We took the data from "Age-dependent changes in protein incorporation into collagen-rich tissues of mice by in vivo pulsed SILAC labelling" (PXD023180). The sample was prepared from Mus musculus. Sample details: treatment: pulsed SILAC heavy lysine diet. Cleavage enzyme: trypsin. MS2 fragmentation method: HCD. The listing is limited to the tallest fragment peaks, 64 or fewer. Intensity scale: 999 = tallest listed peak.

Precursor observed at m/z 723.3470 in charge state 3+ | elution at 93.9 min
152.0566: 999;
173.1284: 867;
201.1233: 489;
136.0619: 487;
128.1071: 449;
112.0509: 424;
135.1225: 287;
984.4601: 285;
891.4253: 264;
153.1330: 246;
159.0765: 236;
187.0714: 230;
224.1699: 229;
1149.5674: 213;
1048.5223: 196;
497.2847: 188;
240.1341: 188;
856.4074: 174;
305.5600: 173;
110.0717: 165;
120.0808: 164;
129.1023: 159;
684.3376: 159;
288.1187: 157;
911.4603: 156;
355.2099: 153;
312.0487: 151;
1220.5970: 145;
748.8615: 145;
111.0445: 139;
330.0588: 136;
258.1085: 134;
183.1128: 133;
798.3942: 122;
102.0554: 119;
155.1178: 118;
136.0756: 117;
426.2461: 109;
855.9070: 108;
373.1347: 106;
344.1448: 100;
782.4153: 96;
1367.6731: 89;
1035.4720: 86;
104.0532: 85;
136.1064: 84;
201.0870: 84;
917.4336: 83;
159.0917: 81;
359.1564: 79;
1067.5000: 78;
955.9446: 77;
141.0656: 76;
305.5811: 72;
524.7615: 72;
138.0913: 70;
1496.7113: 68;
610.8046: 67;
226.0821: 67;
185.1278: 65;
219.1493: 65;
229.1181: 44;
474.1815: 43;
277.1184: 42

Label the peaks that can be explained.
153.1330 -> y1 +K[+6.0201] | 224.1699 -> y2 +A | 355.2099 -> y3 +M | 426.2461 -> y4 +A | 497.2847 -> y5 +A | 782.4153 -> y8 +DAV | 911.4603 -> y9 +E | 1048.5223 -> y10 +H | 524.7615 -> y10++ | 1149.5674 -> y11 +T | 1220.5970 -> y12 +A | 610.8046 -> y12++ | 1367.6731 -> y13 +F | 684.3376 -> y13++ | 1496.7113 -> y14 +E | 748.8615 -> y14++ | 798.3942 -> y15++ +V | 855.9070 -> y16++ +D | 891.4253 -> y17++ +A | 955.9446 -> y18++ +E | 984.4601 -> y19++ +G | 201.1233 -> b2 +VT | 135.1225 -> y1-H2O | 136.1064 -> y1-NH3 | 183.1128 -> b2-H2O | 240.1341 -> b3-H2O | 173.1284 -> a2 | 141.0656 -> internal TG-H2O | 159.0765 -> internal TG | 187.0714 -> internal GE | 201.0870 -> internal EA | 229.1181 -> internal VE | 258.1085 -> internal GEA | 277.1184 -> internal EF | 288.1187 -> internal TGE | 344.1448 -> internal DVE | 359.1564 -> internal TGEA | 373.1347 -> internal GEAD | 102.0554 -> Imm-E | 104.0532 -> Imm-M | 110.0717 -> Imm-H | 120.0808 -> Imm-F | 856.4074 -> y16++ M+1

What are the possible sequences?
VTGEADVEFATHEDAVAAMAK[+6.0201]
Reliability: 0.99

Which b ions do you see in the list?
b2.

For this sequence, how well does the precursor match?
Theoretical m/z = 723.3472, thus error = -0.3 ppm.